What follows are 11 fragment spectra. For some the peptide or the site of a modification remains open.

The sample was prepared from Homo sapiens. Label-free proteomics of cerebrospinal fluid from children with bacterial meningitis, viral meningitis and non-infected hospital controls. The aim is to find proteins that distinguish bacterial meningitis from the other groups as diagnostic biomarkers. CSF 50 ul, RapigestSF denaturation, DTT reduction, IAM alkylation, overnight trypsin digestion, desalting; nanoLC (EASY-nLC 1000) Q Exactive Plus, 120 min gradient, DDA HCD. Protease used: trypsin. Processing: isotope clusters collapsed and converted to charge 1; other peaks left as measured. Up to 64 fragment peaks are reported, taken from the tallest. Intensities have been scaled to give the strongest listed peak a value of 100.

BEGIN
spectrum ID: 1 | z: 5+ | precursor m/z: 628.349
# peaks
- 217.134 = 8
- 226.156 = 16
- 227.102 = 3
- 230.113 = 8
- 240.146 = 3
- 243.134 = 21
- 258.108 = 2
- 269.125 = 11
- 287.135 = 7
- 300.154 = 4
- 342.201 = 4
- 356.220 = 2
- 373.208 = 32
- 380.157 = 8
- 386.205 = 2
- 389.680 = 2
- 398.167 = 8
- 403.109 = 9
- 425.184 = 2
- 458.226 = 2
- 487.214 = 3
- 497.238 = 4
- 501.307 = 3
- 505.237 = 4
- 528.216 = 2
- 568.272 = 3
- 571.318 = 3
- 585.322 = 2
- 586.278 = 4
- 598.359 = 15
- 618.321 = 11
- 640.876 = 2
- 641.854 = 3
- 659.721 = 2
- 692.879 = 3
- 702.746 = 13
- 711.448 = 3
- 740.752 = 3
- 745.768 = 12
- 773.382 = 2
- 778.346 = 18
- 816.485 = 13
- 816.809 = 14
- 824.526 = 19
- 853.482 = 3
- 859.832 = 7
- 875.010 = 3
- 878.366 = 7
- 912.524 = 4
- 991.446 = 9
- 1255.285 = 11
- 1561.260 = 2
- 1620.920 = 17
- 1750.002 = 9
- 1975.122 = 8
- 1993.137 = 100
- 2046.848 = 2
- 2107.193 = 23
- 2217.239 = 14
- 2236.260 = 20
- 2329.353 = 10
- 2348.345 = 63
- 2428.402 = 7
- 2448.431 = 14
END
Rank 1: unidentified

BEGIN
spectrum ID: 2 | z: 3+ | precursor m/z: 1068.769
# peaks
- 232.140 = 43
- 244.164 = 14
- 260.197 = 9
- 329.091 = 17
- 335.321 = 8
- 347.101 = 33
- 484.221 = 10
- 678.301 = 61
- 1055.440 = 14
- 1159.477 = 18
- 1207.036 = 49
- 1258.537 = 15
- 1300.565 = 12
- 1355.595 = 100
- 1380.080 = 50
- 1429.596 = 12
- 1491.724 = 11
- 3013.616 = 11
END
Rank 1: EGC(cam)VC(cam)DAGFVLSGDTC(cam)VPVGQC(cam)GC(cam)LHDGR + a sodium ion in place of a proton (+21.982 Da) (site open) (prob. 40%)
Labelled peaks: [(232.140, "y2"), (484.221, "y4"), (1159.477, "y10"), (1258.537, "y11"), (1355.595, "y12"), (678.301, "y12++"), (1055.440, "y19++"), (1207.036, "y22++"), (1380.080, "y25++"), (347.101, "b3"), (1429.596, "b26++"), (329.091, "b3-H2O")]

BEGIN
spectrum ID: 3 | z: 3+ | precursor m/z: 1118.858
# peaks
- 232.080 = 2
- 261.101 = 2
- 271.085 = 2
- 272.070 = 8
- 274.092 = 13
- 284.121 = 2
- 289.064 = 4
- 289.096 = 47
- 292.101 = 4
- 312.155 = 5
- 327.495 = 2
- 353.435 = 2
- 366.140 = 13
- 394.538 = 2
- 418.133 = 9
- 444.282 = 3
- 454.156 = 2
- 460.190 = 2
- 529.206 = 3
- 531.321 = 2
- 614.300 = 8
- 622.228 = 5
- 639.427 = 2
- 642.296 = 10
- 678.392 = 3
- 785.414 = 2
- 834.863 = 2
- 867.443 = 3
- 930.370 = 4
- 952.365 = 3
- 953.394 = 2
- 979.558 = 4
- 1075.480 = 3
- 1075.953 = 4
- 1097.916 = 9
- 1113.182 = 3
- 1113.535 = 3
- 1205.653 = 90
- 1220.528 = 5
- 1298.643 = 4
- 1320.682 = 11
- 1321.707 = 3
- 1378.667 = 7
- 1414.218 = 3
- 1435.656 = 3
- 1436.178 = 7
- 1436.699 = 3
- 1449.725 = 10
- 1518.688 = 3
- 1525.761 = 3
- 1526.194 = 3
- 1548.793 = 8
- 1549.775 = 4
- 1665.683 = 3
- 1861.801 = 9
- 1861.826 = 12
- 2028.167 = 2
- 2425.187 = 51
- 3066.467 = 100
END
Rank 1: C(cam)QPVDC(cam)GIPESIENGKVEDPESTLFGSVIR and a sodium ion in place of a proton (+21.982 Da), position not fixed by the fragments (prob. 40%)
Labelled peaks: [(531.321, "y5"), (678.392, "y6"), (979.558, "y9"), (1205.653, "y11"), (1320.682, "y12"), (1449.725, "y13"), (1548.793, "y14"), (2425.187, "y22"), (3066.467, "y28"), (289.096, "b2"), (930.370, "b8"), (271.085, "b2-H2O"), (272.070, "b2-NH3"), (261.101, "a2"), (1113.182, "parent-NH3+++"), (312.155, "internal PVD"), (529.206, "internal PVDC(cam)G")]

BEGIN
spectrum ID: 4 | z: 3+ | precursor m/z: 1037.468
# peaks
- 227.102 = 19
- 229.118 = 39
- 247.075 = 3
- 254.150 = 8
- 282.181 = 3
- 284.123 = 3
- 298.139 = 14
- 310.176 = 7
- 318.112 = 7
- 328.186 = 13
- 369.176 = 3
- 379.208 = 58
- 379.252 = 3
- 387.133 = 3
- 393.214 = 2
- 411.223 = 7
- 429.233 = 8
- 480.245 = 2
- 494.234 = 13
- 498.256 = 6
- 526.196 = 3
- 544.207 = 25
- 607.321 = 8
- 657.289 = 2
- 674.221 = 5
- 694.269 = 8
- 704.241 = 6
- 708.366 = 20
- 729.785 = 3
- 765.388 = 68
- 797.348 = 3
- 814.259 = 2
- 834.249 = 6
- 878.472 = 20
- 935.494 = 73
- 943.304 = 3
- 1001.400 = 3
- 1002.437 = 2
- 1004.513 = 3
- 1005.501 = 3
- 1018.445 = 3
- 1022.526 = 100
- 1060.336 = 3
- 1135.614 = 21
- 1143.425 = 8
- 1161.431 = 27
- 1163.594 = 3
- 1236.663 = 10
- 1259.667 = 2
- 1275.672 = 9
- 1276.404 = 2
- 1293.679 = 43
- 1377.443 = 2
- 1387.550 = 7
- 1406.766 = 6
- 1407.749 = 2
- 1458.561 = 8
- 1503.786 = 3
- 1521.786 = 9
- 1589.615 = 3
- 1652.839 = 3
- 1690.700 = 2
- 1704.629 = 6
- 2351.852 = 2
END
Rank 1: EVVT(-h2o)SEDGSDC(cam)PEAMDLGTLSGIGTLDGFR (prob. 45%); alternatively EVVTS(-h2o)EDGSDC(cam)PEAMDLGTLSGIGTLDGFR (prob. 25%); alternatively EVVTSEDGSD(-h2o)C(cam)PEAMDLGTLSGIGTLDGFR (prob. 10%); alternatively EVVTSED(-h2o)GSDC(cam)PEAMDLGTLSGIGTLDGFR (prob. 5%)
Organism: Homo sapiens
Labelled peaks, assuming the first: [(379.208, "y3"), (494.234, "y4"), (607.321, "y5"), (708.366, "y6"), (765.388, "y7"), (878.472, "y8"), (935.494, "y9"), (1022.526, "y10"), (1135.614, "y11"), (1236.663, "y12"), (1293.679, "y13"), (1406.766, "y14"), (1521.786, "y15"), (1652.839, "y16"), (229.118, "b2"), (328.186, "b3"), (411.223, "b4"), (498.256, "b5"), (1001.400, "b10"), (1161.431, "b11"), (1458.561, "b14"), (1589.615, "b15"), (1704.629, "b16"), (1004.513, "y10-H2O"), (1005.501, "y10-NH3"), (1275.672, "y13-H2O"), (1503.786, "y15-H2O"), (310.176, "b3-H2O"), (393.214, "b4-H2O"), (480.245, "b5-H2O"), (1143.425, "b11-H2O"), (227.102, "internal PE"), (247.075, "internal MD"), (282.181, "internal VVT(-h2o)"), (298.139, "internal PEA"), (318.112, "internal AMD"), (387.133, "internal C(cam)PE"), (544.207, "internal PEAMD"), (657.289, "internal PEAMDL")]

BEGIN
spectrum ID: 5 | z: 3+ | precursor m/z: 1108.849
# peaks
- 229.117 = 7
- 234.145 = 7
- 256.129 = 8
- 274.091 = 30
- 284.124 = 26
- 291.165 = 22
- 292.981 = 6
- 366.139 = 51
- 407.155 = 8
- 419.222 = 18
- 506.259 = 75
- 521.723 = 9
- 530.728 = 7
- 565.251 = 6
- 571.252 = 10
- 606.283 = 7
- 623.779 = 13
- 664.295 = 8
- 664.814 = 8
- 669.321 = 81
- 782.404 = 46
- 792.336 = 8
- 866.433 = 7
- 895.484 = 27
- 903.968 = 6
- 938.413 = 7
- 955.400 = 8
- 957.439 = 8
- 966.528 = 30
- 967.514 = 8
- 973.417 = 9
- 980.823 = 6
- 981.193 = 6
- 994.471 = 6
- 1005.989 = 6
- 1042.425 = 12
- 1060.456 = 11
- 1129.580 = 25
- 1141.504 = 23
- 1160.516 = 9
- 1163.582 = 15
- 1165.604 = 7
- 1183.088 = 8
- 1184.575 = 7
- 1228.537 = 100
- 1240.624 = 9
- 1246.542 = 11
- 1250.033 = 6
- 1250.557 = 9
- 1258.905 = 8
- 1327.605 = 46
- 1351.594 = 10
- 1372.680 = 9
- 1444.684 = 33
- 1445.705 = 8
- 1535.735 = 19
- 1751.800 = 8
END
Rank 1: (cam)-SPHWGSTYSVSVVETDYDQYALLYSQGSK (prob. 35%); alternatively SPH(cam)WGSTYSVSVVETDYDQYALLYSQGSK (prob. 30%)
Labelled peaks, assuming the first: [(234.145, "y2"), (291.165, "y3"), (419.222, "y4"), (506.259, "y5"), (669.321, "y6"), (782.404, "y7"), (895.484, "y8"), (966.528, "y9"), (1129.580, "y10"), (1372.680, "y12"), (1535.735, "y13"), (1751.800, "y15"), (565.251, "b4"), (973.417, "b8"), (1060.456, "b9"), (530.728, "b9++"), (1246.542, "b11"), (623.779, "b11++"), (1444.684, "b13"), (1240.624, "y11-NH3"), (792.336, "b7-H2O"), (955.400, "b8-H2O"), (1042.425, "b9-H2O"), (521.723, "b9-H2O++"), (1141.504, "b10-H2O"), (571.252, "b10-H2O++"), (1228.537, "b11-H2O"), (1327.605, "b12-H2O"), (664.295, "b12-H2O++"), (229.117, "internal VE"), (407.155, "internal YDQ")]

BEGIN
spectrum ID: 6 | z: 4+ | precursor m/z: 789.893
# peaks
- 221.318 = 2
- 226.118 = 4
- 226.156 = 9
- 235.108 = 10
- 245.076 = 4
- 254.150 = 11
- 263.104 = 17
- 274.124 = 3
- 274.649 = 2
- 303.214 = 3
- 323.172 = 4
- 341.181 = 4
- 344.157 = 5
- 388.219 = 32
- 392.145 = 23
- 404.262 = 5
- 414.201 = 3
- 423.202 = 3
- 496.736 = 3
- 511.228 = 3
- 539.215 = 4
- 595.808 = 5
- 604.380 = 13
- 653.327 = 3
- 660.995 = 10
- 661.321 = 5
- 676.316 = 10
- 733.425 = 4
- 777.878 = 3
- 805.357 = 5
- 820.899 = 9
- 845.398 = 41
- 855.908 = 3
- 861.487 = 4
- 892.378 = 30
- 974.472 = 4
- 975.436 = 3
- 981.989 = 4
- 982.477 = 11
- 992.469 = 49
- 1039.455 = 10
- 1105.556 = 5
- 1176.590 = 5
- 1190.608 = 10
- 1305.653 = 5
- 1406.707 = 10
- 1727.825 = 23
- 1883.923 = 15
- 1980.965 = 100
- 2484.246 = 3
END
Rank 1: (cam)-KLSENTDFLAPGVSSFTDSNQQESITKR (prob. 85%)
PTMs: carbamidomethylation on the N-terminus
Monoisotopic mass: 3155.5371 Da
Organism: Homo sapiens
Order not shown by the fragments: K1-D7, G12-V13, S15-F16, S19-Q21, S24-I25, K27-R28
Labelled peaks: [(303.214, "y2"), (404.262, "y3"), (604.380, "y5"), (733.425, "y6"), (861.487, "y7"), (1190.608, "y10"), (595.808, "y10++"), (1305.653, "y11"), (653.327, "y11++"), (1406.707, "y12"), (820.899, "y14++"), (1727.825, "y15"), (1883.923, "y17"), (1980.965, "y18"), (660.995, "y18+++"), (845.398, "b7"), (423.202, "b7++"), (992.469, "b8"), (496.736, "b8++"), (1105.556, "b9"), (1176.590, "b10"), (855.908, "y15-NH3++"), (981.989, "y18-H2O++"), (982.477, "y18-NH3++"), (414.201, "b7-H2O++"), (974.472, "b8-H2O"), (975.436, "b8-NH3"), (226.118, "internal APG"), (235.108, "internal SF"), (254.150, "internal PGV"), (263.104, "internal DF"), (341.181, "internal PGVS")]

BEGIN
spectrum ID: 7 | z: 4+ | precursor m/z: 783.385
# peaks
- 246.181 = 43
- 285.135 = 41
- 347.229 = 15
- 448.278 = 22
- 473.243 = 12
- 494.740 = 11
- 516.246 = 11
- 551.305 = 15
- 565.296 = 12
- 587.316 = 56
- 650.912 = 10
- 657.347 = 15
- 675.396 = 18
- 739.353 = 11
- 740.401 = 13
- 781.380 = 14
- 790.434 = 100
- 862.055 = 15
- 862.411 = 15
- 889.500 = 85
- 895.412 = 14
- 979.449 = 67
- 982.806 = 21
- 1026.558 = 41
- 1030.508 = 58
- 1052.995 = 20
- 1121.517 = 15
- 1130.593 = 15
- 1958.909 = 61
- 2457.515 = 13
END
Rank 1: GKWERPFEVKD(-h2o)TEEEDFHVDQVTTVK (prob. 25%); alternatively GKWERPFEVKDTEEED(-h2o)FHVDQVTTVK (prob. 25%); alternatively GKWERPFEVKDT(-h2o)EEEDFHVDQVTTVK (prob. 15%); alternatively GKWERPFEVKDTE(-h2o)EEDFHVDQVTTVK (prob. 5%)
Labelled peaks, assuming the first: [(246.181, "y2"), (347.229, "y3"), (448.278, "y4"), (675.396, "y6"), (790.434, "y7"), (889.500, "y8"), (1026.558, "y9"), (587.316, "y10++"), (473.243, "y12+++"), (516.246, "y13+++"), (657.347, "b5"), (1030.508, "b8"), (565.296, "b9++"), (979.449, "b16++"), (1052.995, "b17++"), (1121.517, "b18++"), (862.055, "b21+++"), (285.135, "internal FH")]

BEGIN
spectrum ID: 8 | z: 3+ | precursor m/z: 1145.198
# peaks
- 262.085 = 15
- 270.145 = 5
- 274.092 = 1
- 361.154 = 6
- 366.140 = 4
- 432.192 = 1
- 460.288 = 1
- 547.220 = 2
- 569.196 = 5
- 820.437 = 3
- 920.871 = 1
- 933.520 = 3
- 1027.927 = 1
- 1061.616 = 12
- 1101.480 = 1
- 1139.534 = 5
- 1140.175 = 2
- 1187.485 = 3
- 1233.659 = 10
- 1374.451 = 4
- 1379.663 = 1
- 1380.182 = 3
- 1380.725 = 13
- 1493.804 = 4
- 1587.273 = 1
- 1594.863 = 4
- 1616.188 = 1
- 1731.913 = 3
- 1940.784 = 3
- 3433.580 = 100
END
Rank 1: TC(cam)VADESAENC(cam)DKSLHTLFGDKLC(cam)TVATLR and a sodium ion in place of a proton (+21.982 Da), position not fixed by the fragments (prob. 90%)
Organism: Homo sapiens
Labelled peaks: [(460.288, "y4"), (820.437, "y7"), (933.520, "y8"), (1061.616, "y9"), (1233.659, "y11"), (1380.725, "y12"), (1493.804, "y13"), (1594.863, "y14"), (1731.913, "y15"), (1379.663, "y24++"), (262.085, "b2"), (361.154, "b3"), (432.192, "b4"), (547.220, "b5"), (1374.451, "b12"), (1940.784, "b17"), (1139.534, "parent-NH3+++"), (3433.580, "parent")]

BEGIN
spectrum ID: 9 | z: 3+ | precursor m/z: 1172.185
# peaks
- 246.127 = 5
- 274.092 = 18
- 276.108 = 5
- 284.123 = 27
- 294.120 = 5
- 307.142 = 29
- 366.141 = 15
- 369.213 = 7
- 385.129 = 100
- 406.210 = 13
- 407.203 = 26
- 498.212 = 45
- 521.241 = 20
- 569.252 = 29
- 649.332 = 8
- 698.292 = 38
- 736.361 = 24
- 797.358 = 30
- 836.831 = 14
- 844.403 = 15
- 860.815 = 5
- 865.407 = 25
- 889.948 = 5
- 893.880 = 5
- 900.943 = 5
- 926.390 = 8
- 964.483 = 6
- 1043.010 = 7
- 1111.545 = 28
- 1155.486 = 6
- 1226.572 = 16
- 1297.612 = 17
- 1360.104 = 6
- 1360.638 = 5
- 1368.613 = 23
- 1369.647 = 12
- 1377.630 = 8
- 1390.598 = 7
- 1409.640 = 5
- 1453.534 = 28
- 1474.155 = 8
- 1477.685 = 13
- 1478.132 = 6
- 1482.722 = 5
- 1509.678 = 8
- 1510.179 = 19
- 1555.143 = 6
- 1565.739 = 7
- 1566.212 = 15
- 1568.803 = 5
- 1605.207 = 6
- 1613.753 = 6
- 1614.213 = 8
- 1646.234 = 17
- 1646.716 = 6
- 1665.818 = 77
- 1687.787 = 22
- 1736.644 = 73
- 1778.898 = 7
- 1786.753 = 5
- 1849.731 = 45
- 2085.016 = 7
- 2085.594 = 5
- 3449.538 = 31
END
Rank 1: SHC(cam)IAEVENDEM(ox)PADLPSLAADFVESKDVC(cam)K with a sodium ion in place of a proton (+21.982 Da); the site is not settled (prob. 90%)
Organism: Homo sapiens
Labelled peaks: [(307.142, "y2"), (406.210, "y3"), (521.241, "y4"), (649.332, "y5"), (736.361, "y6"), (865.407, "y7"), (964.483, "y8"), (1111.545, "y9"), (1226.572, "y10"), (1297.612, "y11"), (1665.818, "y15"), (1778.898, "y16"), (889.948, "y16++"), (1565.739, "y28++"), (385.129, "b3"), (498.212, "b4"), (569.252, "b5"), (698.292, "b6"), (797.358, "b7"), (926.390, "b8"), (1155.486, "b10"), (1453.534, "b12"), (1736.644, "b15"), (1849.731, "b16"), (1555.143, "b28++"), (284.123, "internal PAD"), (369.213, "internal PSLA")]

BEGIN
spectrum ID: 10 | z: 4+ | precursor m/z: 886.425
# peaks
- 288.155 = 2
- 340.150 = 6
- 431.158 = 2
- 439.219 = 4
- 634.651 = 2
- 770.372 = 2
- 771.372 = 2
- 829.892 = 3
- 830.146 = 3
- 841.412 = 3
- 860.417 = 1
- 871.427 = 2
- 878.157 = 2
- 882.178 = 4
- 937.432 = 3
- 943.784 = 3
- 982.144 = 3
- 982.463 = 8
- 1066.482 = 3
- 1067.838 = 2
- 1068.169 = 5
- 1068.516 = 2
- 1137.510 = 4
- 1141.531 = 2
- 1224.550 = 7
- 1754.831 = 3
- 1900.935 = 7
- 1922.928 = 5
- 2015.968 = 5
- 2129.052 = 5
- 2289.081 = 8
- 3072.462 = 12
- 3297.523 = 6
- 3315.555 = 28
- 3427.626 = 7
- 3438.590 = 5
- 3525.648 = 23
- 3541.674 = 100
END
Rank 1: no peptide assigned

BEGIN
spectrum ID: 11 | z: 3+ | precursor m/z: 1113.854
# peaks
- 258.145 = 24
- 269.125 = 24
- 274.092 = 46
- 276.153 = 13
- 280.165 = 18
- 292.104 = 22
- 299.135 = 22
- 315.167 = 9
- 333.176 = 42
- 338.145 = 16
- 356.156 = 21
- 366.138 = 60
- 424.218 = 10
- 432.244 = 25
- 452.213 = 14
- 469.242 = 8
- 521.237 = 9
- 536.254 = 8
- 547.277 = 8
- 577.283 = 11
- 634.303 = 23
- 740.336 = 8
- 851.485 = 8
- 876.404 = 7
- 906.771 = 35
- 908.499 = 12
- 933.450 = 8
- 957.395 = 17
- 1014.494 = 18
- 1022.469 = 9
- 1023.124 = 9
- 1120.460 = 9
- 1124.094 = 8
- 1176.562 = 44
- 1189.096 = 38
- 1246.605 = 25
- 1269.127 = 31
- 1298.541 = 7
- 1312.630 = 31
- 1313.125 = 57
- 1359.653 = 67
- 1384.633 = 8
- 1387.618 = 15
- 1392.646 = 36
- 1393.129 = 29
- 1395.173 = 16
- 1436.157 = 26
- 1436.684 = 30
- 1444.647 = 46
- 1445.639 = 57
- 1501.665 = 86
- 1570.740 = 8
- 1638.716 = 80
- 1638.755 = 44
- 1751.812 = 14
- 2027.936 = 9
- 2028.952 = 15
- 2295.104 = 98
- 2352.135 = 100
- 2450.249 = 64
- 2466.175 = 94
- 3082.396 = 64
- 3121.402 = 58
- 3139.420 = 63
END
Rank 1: SLGPNSC(cam)SANGPGLYLIHGPNLYC(cam)YSDVE(cam)K (prob. 65%); alternatively SLGPNSC(cam)SANGPGLYLIHGPNLYC(cam)YSDVEK(cam) (prob. 10%)
Labelled peaks, assuming the first: [(333.176, "y2"), (432.244, "y3"), (547.277, "y4"), (634.303, "y5"), (957.395, "y7"), (1120.460, "y8"), (1444.647, "y11"), (1501.665, "y12"), (1638.716, "y13"), (1751.812, "y14"), (876.404, "y14++"), (2027.936, "y16"), (1014.494, "y16++"), (2295.104, "y19"), (2352.135, "y20"), (1176.562, "y20++"), (2466.175, "y21"), (1269.127, "y22++"), (1312.630, "y23++"), (1392.646, "y24++"), (1436.157, "y25++"), (3082.396, "y27"), (3139.420, "y28"), (258.145, "b3"), (469.242, "b5"), (315.167, "y2-H2O"), (3121.402, "y28-H2O"), (452.213, "b5-NH3"), (1570.740, "b16-H2O"), (1445.639, "b27-H2O++"), (269.125, "internal GPN"), (299.135, "internal PNS"), (356.156, "internal GPNS"), (1313.125, "y23++ isotope"), (2028.952, "y16 isotope")]